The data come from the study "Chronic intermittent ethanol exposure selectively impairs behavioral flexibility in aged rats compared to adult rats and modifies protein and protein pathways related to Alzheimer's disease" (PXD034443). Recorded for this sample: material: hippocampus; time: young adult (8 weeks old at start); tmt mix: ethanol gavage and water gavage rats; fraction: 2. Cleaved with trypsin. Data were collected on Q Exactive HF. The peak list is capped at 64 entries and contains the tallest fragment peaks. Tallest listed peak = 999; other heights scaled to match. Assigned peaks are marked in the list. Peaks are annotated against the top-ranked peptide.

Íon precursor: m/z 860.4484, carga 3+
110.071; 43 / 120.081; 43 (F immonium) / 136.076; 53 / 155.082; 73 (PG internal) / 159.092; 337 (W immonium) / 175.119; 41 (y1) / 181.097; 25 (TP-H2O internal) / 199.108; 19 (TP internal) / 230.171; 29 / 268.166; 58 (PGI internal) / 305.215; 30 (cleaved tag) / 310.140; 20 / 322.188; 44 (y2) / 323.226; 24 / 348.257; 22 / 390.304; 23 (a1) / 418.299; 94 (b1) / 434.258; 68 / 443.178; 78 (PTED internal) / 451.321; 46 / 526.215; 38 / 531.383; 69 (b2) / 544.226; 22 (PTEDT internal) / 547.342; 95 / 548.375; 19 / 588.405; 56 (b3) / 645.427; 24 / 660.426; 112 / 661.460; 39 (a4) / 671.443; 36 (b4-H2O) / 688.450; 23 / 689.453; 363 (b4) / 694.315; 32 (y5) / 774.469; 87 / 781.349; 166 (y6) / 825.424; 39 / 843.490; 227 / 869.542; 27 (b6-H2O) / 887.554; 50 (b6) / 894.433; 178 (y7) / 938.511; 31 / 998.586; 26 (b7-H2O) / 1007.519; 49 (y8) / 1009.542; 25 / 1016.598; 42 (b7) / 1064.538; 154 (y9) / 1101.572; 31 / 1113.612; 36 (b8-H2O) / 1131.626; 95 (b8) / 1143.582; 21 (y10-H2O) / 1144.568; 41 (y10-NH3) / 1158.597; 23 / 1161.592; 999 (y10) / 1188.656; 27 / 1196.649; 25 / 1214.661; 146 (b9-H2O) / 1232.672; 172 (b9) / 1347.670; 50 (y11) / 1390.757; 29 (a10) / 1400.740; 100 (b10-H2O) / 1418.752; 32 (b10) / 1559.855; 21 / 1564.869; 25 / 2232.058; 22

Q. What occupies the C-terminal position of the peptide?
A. Arginine, symbol R.

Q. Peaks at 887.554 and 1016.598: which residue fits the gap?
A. Between the peaks lies a gap of 129.044, matching glutamate (E), for which the residue mass is 129.043.

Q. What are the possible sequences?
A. (tmtpro)-ILGTPTEDTWPGILSNEEFR
Conf.: firm, 99%

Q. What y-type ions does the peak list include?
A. y1, y2, y5, y6, y7, y8, y9, y10 and y11.

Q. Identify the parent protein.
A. Cyclin-dependent kinase 16 (Cdk16, Q63686), residues 377 to 396; number of other genes with the same peptide: 1.